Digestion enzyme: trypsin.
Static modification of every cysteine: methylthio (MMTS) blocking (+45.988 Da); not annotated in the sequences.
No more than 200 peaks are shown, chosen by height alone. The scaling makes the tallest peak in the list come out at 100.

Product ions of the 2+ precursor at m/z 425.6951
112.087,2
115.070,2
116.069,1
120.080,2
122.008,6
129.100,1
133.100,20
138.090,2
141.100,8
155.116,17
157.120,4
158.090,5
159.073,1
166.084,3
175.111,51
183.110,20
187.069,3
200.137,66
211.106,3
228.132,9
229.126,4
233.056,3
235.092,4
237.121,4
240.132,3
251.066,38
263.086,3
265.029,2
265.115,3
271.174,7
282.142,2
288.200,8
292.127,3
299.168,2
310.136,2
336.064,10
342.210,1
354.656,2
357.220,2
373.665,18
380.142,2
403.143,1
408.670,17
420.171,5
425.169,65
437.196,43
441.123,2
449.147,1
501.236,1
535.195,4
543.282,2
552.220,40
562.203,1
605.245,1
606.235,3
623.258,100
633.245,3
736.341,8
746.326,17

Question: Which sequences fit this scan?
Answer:
* NLADCLR	firm, 98%

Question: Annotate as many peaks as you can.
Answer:
mz,ion
288.200,y2
437.196,y3
552.220,y4
623.258,y5
736.341,y6
228.132,b2
299.168,b3
158.090,y1-NH3
420.171,y3-NH3
535.195,y4-NH3
605.245,y5-H2O
606.235,y5-NH3
211.106,b2-NH3
282.142,b3-NH3
200.137,a2
271.174,a3
159.073,internal AD-CO
187.069,internal AD
235.092,internal CL-CO
263.086,internal CL
265.029,internal DC
336.064,internal ADC
449.147,internal LADC
112.087,imm. R-NH3

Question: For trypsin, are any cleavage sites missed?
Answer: None were missed.

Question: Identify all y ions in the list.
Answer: y2, y3, y4, y5 and y6.

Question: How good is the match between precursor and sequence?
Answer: A theoretical m/z of 425.6991 puts the error at -9.5 ppm.